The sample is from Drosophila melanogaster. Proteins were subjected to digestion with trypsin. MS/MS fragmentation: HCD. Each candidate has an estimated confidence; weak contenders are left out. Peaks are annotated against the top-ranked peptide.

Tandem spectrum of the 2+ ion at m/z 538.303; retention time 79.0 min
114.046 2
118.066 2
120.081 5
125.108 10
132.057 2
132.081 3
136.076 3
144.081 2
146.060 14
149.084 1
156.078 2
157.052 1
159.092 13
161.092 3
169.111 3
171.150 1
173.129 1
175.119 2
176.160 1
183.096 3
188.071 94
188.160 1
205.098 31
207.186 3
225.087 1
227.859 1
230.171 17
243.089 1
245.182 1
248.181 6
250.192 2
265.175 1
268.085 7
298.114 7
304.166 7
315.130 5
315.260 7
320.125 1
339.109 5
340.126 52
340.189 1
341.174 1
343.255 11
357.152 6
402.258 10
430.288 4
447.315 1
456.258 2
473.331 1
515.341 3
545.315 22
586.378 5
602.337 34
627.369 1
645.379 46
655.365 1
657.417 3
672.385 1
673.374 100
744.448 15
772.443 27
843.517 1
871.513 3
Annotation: y1+ +W = 205.10 | y2+ +V = 304.17 | b1+ +[+229.1629]-I = 343.26 | b2+ +S = 430.29 | b3+ +D = 545.32 | b4+ +G = 602.34 | b5+ +A = 673.37 | b6+ +V = 772.44 | b7+ +V = 871.51 | b5-H2O+ = 655.37 | a1+ = 315.26 | a5+ = 645.38 | a6+ = 744.45 | a7+ = 843.52 | W immonium = 159.09 | tag ion = 230.17
Hits:
- [+229.1629]-ISDGAVVW: very high
Modifications: a TMT 6/10/11-plex tag on the N-terminus; Monoisotopic mass: 1074.5913 Da; Backbone bonds with an ion: 7 of 7; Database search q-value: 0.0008; Measured neutral mass: 1074.591 Da; Stretches of unproven order: none